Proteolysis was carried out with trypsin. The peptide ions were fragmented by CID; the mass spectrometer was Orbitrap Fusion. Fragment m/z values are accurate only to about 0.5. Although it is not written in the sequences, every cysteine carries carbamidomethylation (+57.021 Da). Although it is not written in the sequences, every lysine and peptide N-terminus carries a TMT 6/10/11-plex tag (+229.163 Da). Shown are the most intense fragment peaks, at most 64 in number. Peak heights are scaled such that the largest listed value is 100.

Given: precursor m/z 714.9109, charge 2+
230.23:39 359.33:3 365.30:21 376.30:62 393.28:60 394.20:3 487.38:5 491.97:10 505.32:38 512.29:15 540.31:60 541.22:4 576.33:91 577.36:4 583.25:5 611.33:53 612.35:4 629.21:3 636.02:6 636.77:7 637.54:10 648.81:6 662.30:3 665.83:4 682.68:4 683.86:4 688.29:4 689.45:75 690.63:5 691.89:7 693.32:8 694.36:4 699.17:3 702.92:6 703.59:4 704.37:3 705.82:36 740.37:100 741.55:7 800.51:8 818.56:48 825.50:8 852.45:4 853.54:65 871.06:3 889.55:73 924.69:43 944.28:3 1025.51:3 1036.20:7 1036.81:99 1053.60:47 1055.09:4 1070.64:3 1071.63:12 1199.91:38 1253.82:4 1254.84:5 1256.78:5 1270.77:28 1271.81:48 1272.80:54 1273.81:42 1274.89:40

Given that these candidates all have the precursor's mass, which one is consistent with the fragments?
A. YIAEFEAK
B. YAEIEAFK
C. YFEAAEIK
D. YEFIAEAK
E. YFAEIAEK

YFAEIAEK (E). Tally of matched b and y ions: 8 for A, 4 for B, 8 for C, 6 for D and 14 for E.

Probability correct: 99%
Identified fragments:
  359.33 y1-NH3
  365.30 a1
  376.30 y1
  393.28 b1
  394.20 b1+i
  487.38 y2-H2O
  505.32 y2
  512.29 a2
  540.31 b2
  541.22 b2+i
  576.33 y3
  577.36 y3+i
  611.33 b3
  612.35 b3+i
  689.45 y4
  690.63 y4+i
  705.82 prec-H2O^2
  740.37 b4
  741.55 b4+i
  800.51 y5-H2O
  818.56 y5
  825.50 a5
  853.54 b5
  889.55 y6
  1036.81 y7
  1053.60 b7